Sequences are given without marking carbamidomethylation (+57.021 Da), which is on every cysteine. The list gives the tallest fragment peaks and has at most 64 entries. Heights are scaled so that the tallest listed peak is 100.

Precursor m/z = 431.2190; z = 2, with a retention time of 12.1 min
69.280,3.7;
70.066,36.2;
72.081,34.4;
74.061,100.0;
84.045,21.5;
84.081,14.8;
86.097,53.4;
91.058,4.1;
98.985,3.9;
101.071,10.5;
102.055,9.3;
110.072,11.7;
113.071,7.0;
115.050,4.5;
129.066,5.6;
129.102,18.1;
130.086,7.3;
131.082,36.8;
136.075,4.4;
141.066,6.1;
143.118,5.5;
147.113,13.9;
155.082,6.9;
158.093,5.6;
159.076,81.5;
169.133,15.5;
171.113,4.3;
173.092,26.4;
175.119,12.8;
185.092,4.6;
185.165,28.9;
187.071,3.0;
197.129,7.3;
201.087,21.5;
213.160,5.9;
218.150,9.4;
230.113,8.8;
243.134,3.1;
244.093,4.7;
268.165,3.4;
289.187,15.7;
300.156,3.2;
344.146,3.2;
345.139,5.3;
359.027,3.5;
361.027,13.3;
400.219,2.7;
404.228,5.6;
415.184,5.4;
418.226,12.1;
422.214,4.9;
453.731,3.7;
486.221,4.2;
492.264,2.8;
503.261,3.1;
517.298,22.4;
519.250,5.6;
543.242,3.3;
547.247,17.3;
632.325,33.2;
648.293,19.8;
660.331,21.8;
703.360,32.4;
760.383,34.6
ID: TGADVEAAK
Assignment confidence: 99%
Modifications: none
Elemental formula: C35H60N10O15
Error: -0.6 ppm
Share of listed intensity explained: 64%
Bond coverage: 8 of 8
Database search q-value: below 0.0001
Protein: Large ribosomal subunit protein uL18 (rplR, A0A3G8M858)
Location: 67-75
Measured neutral mass: 860.423 Da
Stretches of unproven order: none
Fragment matches:
147.113 y1
218.150 y2
289.187 y3
418.226 y4
517.298 y5
632.325 y6
703.360 y7
760.383 y8
159.076 b2
230.113 b3
345.139 b4
129.102 y1-18
130.086 y1-17
400.219 y4-18
141.066 b2-18
74.061 a1
131.082 a2
422.214 prec-18(2+)
101.071 internal GA-28
129.066 internal GA
173.092 internal EA-28
187.071 internal AD
201.087 internal EA
244.093 internal GAD
300.156 internal VEA
344.146 internal DVE
415.184 internal ADVE
72.081 immonium V
84.045 immonium E-18
84.081 immonium K-17
102.055 immonium E

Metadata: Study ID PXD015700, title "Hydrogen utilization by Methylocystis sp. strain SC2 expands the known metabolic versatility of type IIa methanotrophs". The sample under study is from Methylocystis hydrogenophila. Experimental condition: strain: SC2; material: cells. The proteins were cleaved with trypsin. Spectrometer: Q Exactive.